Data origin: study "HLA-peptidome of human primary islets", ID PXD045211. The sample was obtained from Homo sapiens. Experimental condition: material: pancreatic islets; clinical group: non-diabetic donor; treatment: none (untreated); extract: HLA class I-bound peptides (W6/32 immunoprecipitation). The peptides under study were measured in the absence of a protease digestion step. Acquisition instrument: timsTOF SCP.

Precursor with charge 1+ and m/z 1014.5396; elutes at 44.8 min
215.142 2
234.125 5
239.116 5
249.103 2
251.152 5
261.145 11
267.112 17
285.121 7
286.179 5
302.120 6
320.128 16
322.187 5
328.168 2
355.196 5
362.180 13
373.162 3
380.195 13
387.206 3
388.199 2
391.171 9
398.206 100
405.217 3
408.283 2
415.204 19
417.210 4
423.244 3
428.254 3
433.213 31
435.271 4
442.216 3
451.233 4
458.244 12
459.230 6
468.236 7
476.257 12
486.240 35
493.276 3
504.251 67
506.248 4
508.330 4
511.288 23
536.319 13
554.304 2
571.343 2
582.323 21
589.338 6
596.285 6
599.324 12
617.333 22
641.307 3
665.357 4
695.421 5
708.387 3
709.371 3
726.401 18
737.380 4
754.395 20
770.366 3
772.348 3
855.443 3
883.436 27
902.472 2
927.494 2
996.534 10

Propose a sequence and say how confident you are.
SMTLAIHEI (very high)

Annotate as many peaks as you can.
m/z 215.14: internal TL
m/z 239.12: internal HE-CO
m/z 249.10: internal HE-H2O
m/z 251.15: internal IH
m/z 261.15: y2
m/z 267.11: internal HE
m/z 286.18: internal TLA
m/z 320.13: b3
m/z 322.19: internal AIH
m/z 380.20: y3-H2O
m/z 398.21: y3
m/z 405.22: a4
m/z 415.20: b4-H2O
m/z 433.21: b4
m/z 435.27: internal LAIH
m/z 451.23: internal AIHE
m/z 476.26: a5
m/z 486.24: b5-H2O
m/z 493.28: y4-H2O
m/z 504.25: b5
m/z 511.29: y4
m/z 582.32: y5
m/z 589.34: a6
m/z 599.32: b6-H2O
m/z 617.33: b6
m/z 726.40: a7
m/z 754.40: b7
m/z 855.44: a8
m/z 883.44: b8
m/z 927.49: y8

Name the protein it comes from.
Sphingolipid delta(4)-desaturase DES1 (DEGS1, O15121), residues 83 to 91.